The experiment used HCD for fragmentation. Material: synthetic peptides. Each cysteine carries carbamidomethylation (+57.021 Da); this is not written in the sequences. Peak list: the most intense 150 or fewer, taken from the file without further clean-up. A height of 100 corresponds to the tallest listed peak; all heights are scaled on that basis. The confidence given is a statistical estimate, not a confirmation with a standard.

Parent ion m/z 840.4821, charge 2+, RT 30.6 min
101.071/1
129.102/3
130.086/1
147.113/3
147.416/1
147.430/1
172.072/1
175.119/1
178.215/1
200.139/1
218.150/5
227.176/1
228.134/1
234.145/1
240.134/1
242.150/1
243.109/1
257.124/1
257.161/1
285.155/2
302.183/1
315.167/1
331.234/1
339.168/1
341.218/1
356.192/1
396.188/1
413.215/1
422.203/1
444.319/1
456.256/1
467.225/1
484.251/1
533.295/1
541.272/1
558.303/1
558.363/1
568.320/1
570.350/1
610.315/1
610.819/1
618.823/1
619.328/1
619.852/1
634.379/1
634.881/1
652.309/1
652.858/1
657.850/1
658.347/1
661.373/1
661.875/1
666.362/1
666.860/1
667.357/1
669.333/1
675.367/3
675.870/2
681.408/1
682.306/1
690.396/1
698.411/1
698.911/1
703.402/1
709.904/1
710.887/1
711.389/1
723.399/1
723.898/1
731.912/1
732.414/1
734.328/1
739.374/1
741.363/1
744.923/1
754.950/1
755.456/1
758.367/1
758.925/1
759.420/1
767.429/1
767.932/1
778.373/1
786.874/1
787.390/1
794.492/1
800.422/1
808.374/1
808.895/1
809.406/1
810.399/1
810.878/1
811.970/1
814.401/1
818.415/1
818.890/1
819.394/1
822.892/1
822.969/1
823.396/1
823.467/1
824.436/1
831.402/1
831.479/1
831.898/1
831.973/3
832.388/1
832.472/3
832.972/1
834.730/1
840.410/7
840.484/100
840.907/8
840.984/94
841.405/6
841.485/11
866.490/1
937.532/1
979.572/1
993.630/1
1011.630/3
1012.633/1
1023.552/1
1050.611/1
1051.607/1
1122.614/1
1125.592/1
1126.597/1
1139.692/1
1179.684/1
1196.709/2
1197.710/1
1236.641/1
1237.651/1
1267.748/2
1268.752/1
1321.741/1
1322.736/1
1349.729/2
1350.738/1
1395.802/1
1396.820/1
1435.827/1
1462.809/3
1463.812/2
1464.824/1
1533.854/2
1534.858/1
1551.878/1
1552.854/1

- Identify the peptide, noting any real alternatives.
  GNLQAGQPRTVNLLAK
P(correct): 99%

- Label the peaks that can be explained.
  * 101.071 = imm(Q)
* 129.102 = y1-H2O
* 130.086 = y1-NH3
* 147.113 = y1
* 172.072 = b2
* 200.139 = y2-H2O
* 218.150 = y2
* 227.176 = int LL
* 228.134 = int NL
* 242.150 = int LQ
* 257.124 = int QAG
* 257.161 = a3
* 285.155 = b3
* 315.167 = int TVN
* 331.234 = y3
* 341.218 = int NLL
* 356.192 = int NLQ
* 396.188 = b4-NH3
* 413.215 = b4
* 444.319 = y4
* 456.256 = a5
* 467.225 = b5-NH3
* 484.251 = b5
* 541.272 = b6
* 558.363 = y5
* 568.320 = int PRTVN
* 570.350 = y10²⁺
* 610.315 = b12-NH3²⁺
* 610.819 = b12-NH3²⁺ 13C
* 618.823 = b12²⁺
* 619.328 = b12²⁺ 13C
* 634.379 = y12²⁺
* 634.881 = y12²⁺ 13C
* 652.309 = b7-NH3
* 666.362 = b13-H2O²⁺
* 666.860 = b13-NH3²⁺
* 667.357 = b13-NH3²⁺ 13C
* 669.333 = b7
* 675.367 = b13²⁺
* 675.870 = b13²⁺ 13C
* 681.408 = int PRTVNL
* 698.411 = y13²⁺
* 698.911 = y13²⁺ 13C
* 723.399 = b14-NH3²⁺
* 723.898 = b14-NH3²⁺ 13C
* 731.912 = b14²⁺
* 732.414 = b14²⁺ 13C
* 754.950 = y14²⁺
* 755.456 = y14²⁺ 13C
* 767.429 = b15²⁺
* 767.932 = b15²⁺ 13C
* 811.970 = y15²⁺
* 831.479 = prec-H2O²⁺
* 831.973 = prec-NH3²⁺
* 832.472 = prec-NH3²⁺ 13C
* 832.972 = prec-NH3²⁺ 13C2
* 840.484 = prec²⁺
* 840.984 = prec²⁺ 13C
* 841.485 = prec²⁺ 13C2
* 1011.630 = y9
* 1012.633 = y9 13C
* 1139.692 = y10
* 1179.684 = y11-NH3
* 1196.709 = y11
* 1197.710 = y11 13C
* 1236.641 = b12
* 1237.651 = b12 13C
* 1267.748 = y12
* 1268.752 = y12 13C
* 1321.741 = a13
* 1322.736 = a13 13C
* 1349.729 = b13
* 1350.738 = b13 13C
* 1395.802 = y13
* 1462.809 = b14
* 1463.812 = b14 13C
* 1464.824 = b14 13C2
* 1533.854 = b15
* 1534.858 = b15 13C

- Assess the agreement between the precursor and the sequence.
  Calculated m/z 840.4812 implies an error of +1.1 ppm.